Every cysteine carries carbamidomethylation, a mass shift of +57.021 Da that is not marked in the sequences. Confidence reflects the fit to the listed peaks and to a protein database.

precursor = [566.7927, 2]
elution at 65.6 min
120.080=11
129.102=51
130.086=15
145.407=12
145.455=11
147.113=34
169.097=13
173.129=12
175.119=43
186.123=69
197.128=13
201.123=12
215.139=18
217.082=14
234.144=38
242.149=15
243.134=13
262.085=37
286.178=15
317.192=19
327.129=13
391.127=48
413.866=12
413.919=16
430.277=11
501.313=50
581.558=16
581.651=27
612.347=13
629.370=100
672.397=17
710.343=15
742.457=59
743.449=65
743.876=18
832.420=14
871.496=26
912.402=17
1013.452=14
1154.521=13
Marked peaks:
175.12,y1
262.09,b2
317.19,y3
327.13,b3-CH4SO
391.13,b3
430.28,y4
501.31,y5
612.35,y6-NH3
629.37,y6
742.46,y7
871.50,y8
Rank 1: M[Oxidation]NEIQAIAAR
Estimated confidence: 99%
Modifications: oxidation on M1 | Formula: C46H81N15O16S | Calculated mass: 1131.5706 Da | Mass error: +0.2 ppm | Bonds covered: 7 of 9 | Residues the ladder does not order: M1-N2

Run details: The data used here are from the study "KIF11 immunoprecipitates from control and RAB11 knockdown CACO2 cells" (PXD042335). The sample derives from Homo sapiens. Anti-KIF11 immunoprecipitation with protein G agarose; SDS-PAGE, Sypro Ruby/Coomassie staining, gel slices pooled into high and low molecular weight samples; in-gel trypsin digestion, C18 desalting; LC-MS/MS on Q Exactive HF. Conditions of this sample: strain: Caco2; material: cell lysate immunoprecipitate; genotype: RAB11 knockdown; treatment: anti-KIF11 immunoprecipitation. Proteolytic enzyme: trypsin. Acquisition details: instrument Q Exactive HF, fragmentation HCD.